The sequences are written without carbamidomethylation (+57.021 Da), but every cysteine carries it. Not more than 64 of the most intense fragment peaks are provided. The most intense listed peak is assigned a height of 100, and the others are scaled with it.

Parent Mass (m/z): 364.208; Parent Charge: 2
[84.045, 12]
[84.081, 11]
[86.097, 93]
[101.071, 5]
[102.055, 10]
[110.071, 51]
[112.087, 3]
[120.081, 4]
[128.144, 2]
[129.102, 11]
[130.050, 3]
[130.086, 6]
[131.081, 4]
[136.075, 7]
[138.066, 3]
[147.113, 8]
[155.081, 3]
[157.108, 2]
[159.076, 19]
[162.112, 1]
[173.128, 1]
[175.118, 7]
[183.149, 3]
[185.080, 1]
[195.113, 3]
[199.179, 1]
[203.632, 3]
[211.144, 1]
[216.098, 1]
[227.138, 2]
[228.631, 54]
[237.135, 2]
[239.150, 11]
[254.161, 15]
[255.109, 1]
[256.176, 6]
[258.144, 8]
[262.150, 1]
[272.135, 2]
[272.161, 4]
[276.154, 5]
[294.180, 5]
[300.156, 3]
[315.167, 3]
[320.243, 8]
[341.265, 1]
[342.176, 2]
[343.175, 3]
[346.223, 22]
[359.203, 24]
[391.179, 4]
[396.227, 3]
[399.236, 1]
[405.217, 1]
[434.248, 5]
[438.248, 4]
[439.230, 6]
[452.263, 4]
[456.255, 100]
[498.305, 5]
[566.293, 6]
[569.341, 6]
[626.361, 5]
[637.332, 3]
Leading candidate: TGLPPSR
Estimated confidence: 0.99
Elemental formula: C31H54N10O10
Theoretical neutral mass: 726.4024 Da
Share of listed intensity explained: 55%
Bond coverage: 6 of 6
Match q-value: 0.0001
Measured neutral mass: 726.401 Da
Ions assigned: imm. L/I 86.097, imm. R-NH3 112.087, a2 131.081, y1-H2O 157.108, b2 159.076, y1 175.118, internal LP-CO 183.149, internal PP 195.113, internal LP 211.144, y4++ 228.631, y2 262.150, b3 272.161, y3-NH3 342.176, y3 359.203, y4-H2O 438.248, y4-NH3 439.230, y4 456.255, y5 569.341, y6 626.361

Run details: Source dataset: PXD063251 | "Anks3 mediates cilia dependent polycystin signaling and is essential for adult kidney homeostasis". The sample is from Mus musculus. Conditions of this sample: strain: Pkd1 flox/flox; Pax8rtTA; TetOCre; material: primary kidney cell culture; extract: anti-Anks3 immunoprecipitate, 75 kDa gel band. Digested with trypsin. Tandem mass spectra were obtained on Q Exactive Plus.